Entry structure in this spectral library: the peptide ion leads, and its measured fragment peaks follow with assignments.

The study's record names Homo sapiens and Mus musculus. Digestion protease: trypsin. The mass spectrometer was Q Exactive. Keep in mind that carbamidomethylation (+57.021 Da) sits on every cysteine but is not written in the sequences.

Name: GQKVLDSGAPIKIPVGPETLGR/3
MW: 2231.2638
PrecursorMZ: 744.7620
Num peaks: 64
169.061 4 b2-17
169.134 5 internal PV-28
175.119 5 y1
178.053 10
183.149 5 internal PI-28
186.087 8 b2
197.128 5 internal PV
210.025 9
211.144 4 internal PI
221.128 17
227.102 4 internal PE
240.134 3
249.123 11
314.181 5 b3
339.239 12 internal PIK
395.239 3 b4-18
401.939 4
412.914 4
413.249 17 b4
452.323 5 internal PIKI
463.258 19 y9^2
519.799 4 y10^2
526.333 5 b5
610.996 3
640.390 3 y12^2
641.372 3 b6
645.379 3 b13-18^2
654.394 8 b13^2
654.888 5
660.386 20
671.372 5
672.368 9 y6
688.916 4 y13^2
729.388 21 y7
752.332 4
782.439 6
796.455 5 y16^2
796.961 5 y16^2+i
828.463 9 y8
838.443 3 b9-18
839.435 4 b9-17
853.977 6 y17^2
854.493 7
856.451 11 b9
866.401 4
871.749 5
881.501 3
895.524 6
909.773 3
910.522 11 y18^2
911.018 14 y18^2+i
925.508 100 y9
926.696 3
957.462 3
960.059 11 y19^2
1024.101 6 y20^2
1024.586 5
1038.597 14 y10
1066.589 12 b11
1166.699 5 y11
1194.661 4
1290.773 3
1307.769 5 b13
1376.829 5 y13
Match confidence: 0.99